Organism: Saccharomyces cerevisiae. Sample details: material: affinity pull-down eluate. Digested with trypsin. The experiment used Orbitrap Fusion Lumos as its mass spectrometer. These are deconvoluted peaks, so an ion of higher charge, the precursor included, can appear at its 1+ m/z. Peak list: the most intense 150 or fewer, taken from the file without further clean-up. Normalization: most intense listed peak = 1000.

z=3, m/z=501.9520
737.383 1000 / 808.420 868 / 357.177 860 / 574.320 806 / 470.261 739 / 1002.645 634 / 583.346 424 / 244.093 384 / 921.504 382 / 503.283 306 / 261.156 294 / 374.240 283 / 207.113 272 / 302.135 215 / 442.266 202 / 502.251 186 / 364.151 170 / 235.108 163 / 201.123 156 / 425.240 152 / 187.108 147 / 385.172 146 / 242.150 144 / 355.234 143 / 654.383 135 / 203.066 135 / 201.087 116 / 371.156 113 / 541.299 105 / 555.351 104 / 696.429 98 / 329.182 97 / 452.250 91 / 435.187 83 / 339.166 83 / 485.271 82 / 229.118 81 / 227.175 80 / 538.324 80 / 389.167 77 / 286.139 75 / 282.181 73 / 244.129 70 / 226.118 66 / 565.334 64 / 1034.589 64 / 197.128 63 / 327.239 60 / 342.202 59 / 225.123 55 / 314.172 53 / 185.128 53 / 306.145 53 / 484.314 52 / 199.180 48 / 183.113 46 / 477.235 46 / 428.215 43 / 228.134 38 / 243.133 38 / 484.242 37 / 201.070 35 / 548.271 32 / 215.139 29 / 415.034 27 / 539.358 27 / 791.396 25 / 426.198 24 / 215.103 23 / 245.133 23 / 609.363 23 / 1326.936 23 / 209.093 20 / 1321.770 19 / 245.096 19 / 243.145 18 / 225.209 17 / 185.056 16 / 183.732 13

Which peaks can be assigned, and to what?
- 185.13: int. AL
- 199.18: int. LI-CO
- 201.09: int. AE
- 201.12: a2
- 207.11: int. AY-CO
- 215.14: int. EL-CO
- 225.12: int. EL-H2O
- 227.18: int. LI
- 228.13: int. LN
- 229.12: b2
- 235.11: int. AY
- 242.15: int. GAL
- 243.13: int. EL
- 243.15: y2-H2O
- 244.09: int. DGA
- 244.13: y2-NH3
- 245.10: int. DGA iso1
- 245.13: y2-NH3 iso1
- 261.16: y2
- 286.14: b3
- 306.15: int. AYA
- 314.17: int. AEL
- 329.18: a4
- 339.17: b4-H2O
- 355.23: int. GALI
- 357.18: b4
- 364.15: int. YAE
- 374.24: y3
- 428.22: int. AELN
- 435.19: int. AYAE
- 442.27: a5
- 452.25: b5-H2O
- 470.26: b5
- 477.24: int. YAEL
- 485.27: y4-H2O
- 555.35: a6
- 565.33: b6-H2O
- 574.32: y5
- 583.35: b6
- 696.43: b7
- 737.38: y6
- 791.40: y7-NH3
- 808.42: y7
- 921.50: y8
- 1034.59: y9

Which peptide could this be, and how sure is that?
IDGALILAYAELNK
Certainty: high, 99%

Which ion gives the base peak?
The annotation at m/z 737.383 is y6, which stands for the last 6 residues (YAELNK), charge 1+.

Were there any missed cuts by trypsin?
Zero missed sites.

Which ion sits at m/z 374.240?
What appears at m/z 374.240 is y3, namely the last 3 residues (LNK), charge 1+.